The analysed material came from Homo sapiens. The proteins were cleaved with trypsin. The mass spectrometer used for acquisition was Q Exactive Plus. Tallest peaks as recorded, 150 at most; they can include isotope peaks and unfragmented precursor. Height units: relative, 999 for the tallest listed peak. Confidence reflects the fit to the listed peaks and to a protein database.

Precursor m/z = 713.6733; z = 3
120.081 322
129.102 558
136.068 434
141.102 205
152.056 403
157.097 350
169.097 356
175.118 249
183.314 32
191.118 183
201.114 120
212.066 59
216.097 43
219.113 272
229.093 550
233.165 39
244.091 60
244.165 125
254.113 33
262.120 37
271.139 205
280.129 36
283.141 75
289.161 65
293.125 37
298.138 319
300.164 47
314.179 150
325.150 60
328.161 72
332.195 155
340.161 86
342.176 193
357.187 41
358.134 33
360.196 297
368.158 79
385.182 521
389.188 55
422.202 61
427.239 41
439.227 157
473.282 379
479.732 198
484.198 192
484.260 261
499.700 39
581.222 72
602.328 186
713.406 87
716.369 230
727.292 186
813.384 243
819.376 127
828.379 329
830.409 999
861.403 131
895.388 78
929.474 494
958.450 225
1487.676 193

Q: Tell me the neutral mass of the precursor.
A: That works out to 2137.998 Da: (m/z − 1.00728) × 3.

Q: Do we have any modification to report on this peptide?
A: Yes, the peptide carries carbamylation on the N-terminus.

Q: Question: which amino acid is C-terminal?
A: That is arginine (R).

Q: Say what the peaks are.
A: 129.10 a1 | 141.10 int(PA-CO) | 157.10 b1 | 169.10 int(PA) | 175.12 y1 | 216.10 int(EN-CO) | 229.09 int(NN) | 244.09 int(EN) | 254.11 b2-NH3 | 271.14 b2 | 280.13 int(PAE-H2O) | 289.16 y2 | 298.14 int(PAE) | 328.16 int(NNV) | 357.19 a3 | 358.13 int(NNE) | 360.20 y3 | 368.16 b3-NH3 | 385.18 b3 | 473.28 y4 | 602.33 y5 | 716.37 y6 | 813.38 y7-NH3 | 819.38 y15-H2O^2 | 828.38 y15^2 | 830.41 y7 | 929.47 y8 | 1487.68 y13

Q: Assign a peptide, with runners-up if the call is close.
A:
1. [Carbamyl]-INNVPAEGENEVNNELANR (very likely)

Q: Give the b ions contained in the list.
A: b1, b2 and b3.

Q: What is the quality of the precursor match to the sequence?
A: The theoretical m/z is 713.6736, which gives an error of -0.4 ppm.

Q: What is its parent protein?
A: CYFIP-related Rac1 interactor B (CYRIB, Q9NUQ9), residues 168 to 186.